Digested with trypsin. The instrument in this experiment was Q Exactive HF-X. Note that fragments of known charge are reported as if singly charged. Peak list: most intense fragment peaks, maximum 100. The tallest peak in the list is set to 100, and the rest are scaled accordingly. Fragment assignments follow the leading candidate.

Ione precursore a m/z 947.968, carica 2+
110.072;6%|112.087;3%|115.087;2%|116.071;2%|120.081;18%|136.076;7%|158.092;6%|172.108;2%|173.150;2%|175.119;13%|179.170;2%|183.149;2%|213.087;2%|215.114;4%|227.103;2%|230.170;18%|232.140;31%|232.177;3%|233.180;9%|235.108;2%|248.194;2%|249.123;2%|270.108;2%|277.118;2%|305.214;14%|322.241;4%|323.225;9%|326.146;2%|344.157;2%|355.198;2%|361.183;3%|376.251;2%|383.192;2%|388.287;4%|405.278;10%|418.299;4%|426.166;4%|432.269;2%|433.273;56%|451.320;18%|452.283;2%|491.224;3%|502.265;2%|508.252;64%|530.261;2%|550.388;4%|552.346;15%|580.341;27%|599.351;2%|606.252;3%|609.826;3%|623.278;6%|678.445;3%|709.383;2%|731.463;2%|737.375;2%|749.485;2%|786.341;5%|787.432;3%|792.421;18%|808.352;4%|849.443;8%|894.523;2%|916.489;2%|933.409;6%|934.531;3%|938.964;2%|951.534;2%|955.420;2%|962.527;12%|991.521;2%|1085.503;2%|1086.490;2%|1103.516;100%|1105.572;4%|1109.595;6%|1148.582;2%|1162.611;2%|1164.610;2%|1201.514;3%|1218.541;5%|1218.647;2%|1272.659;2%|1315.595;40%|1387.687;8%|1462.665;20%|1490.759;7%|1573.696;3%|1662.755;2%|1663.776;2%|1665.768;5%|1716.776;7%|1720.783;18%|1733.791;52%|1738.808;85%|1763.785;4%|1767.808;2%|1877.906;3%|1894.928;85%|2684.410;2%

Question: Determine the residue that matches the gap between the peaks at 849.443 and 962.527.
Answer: Here the gap is 113.084, a match for leucine or isoleucine (L/I) with its residue mass of 113.084.

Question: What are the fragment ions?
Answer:
- 175.119: y1
- 232.140: y2
- 361.183: y3
- 508.252: y4
- 623.278: y5
- 786.341: y6
- 933.409: y7
- 1103.516: y9
- 1218.541: y10
- 1315.595: y11
- 1462.665: y12
- 433.273: b1
- 580.341: b2
- 792.421: b4
- 849.443: b5
- 962.527: b6
- 1109.595: b7
- 1272.659: b8
- 1387.687: b9
- 158.092: y1-17
- 215.114: y2-17
- 344.157: y3-17
- 491.224: y4-17
- 606.252: y5-17
- 1085.503: y9-18
- 1086.490: y9-17
- 1201.514: y10-17
- 405.278: a1
- 552.346: a2
- 934.531: a6
- 938.964: parent-18^2
- 1894.928: parent
- 213.087: int. PD
- 249.123: int. FE-28
- 270.108: int. PDG
- 277.118: int. FE
- 383.192: int. PDGL
- 426.166: int. FYD
- 530.261: int. PDGLF
- 112.087: R-17 immonium
- 120.081: F immonium
- 136.076: Y immonium
- 305.214: intact tag

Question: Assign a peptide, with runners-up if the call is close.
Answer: (tmtpro)-QFPDGLFYDFEGR
Certainty: almost certain, 99%
Alternative assignments: none in contention

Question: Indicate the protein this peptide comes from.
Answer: LIM domain-containing protein (LIMS2, A0A9F5N6C5), residues 86 to 98.

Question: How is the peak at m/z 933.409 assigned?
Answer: The signal at m/z 933.409 corresponds to y7, namely the last 7 residues (FYDFEGR), charge 1+.